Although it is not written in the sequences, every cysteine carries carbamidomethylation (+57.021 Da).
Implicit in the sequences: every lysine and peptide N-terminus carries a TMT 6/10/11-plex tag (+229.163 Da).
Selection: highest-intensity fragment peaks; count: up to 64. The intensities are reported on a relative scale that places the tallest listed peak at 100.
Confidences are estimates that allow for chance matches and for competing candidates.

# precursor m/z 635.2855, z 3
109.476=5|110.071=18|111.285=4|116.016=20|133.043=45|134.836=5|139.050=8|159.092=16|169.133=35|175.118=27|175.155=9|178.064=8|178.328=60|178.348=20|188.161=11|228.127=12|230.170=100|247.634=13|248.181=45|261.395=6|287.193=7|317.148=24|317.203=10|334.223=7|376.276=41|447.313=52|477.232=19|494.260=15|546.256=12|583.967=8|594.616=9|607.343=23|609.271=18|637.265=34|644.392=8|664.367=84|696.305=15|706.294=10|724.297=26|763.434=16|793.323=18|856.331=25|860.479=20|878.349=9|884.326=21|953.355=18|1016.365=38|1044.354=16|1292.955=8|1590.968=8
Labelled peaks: y1 376.28 | y2 447.31 | y3 607.34 | y4 664.37 | y5 763.43 | y6 860.48 | b1 317.20 | b2 477.23 | b3 637.27 | b4 724.30 | b5 884.33 | b6 1044.35 | a3 609.27 | a4 696.31 | a5 856.33 | a6 1016.37 | immonium C(cam) 133.04 | tag ion 230.17
Match: SCCSCCPVGCAK 99%
Modified residues: only the fixed ones; Chemical formula: C68[13C]8H128N20[15N]2O24S5; Theoretical neutral mass: 1902.8284 Da; Error: +3.3 ppm; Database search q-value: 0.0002

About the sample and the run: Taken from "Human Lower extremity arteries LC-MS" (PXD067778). Material from Homo sapiens was analysed. Sample details: material: lower extremity artery. The protein sample was treated with trypsin for digestion. Instrument: TripleTOF 5600 (fragmentation by HCD).